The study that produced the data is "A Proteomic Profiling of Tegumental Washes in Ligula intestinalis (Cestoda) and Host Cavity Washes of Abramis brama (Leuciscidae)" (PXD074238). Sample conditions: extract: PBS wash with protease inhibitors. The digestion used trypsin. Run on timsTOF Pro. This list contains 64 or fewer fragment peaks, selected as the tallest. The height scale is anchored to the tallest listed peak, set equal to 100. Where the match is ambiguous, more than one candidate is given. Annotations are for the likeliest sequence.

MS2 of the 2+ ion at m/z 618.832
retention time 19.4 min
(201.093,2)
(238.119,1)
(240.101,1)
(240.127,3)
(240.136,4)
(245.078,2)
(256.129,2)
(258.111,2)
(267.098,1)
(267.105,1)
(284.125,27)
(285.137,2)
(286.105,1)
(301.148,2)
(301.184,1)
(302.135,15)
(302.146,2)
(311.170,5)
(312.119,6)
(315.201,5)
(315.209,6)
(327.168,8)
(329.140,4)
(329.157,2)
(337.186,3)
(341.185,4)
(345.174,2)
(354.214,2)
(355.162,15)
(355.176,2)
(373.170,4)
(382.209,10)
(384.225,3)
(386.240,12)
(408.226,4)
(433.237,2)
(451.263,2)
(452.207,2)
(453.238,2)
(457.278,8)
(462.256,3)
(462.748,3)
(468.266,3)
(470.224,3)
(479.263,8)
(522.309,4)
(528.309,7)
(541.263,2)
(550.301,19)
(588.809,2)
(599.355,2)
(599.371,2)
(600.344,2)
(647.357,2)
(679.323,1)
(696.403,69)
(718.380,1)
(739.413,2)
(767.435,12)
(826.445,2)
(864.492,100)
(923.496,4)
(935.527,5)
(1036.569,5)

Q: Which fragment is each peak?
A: y3 +PAK 315.201, y4 +A 386.240, y5 +A 457.278, y6 +A 528.309, y7 +A 599.355, y8 +P 696.403, y9 +A 767.435, y9(2+) 384.225, y10 +P 864.492, y11 +A 935.527, y11(2+) 468.266, y12 +T 1036.569, b3 +AET 302.135, b4 +A 373.170, b5 +P 470.224, b6 +A 541.263, b3-H2O 284.125, b4-H2O 355.162, b5-H2O 452.207, a4 345.174, int. APA 240.136, int. APAA 311.170, int. APAP 337.186, int. PAAAA 382.209, int. PAPAA 408.226, int. PAPAAA 479.263

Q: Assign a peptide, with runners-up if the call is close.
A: AETAPAPAAAAPAK [99%]

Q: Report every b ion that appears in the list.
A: b3, b4, b5 and b6.